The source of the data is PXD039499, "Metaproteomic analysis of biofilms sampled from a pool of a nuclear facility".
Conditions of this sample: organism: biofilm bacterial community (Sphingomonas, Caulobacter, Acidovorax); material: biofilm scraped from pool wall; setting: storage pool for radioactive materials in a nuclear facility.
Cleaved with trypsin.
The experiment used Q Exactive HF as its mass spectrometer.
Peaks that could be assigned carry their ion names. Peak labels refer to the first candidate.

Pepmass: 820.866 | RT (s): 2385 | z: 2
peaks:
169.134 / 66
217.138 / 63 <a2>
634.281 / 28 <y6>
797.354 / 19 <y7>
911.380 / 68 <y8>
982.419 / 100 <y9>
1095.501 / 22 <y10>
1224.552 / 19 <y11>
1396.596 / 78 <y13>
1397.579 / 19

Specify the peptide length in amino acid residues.
It contains 15 residues.

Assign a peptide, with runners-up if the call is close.
1. IMGDELANYGDRSEA 0.99

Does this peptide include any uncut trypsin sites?
1 (after R12).

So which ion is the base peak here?
The peak at m/z 982.419 is the ion y9, which here means the last 9 residues (ANYGDRSEA), charge 1+.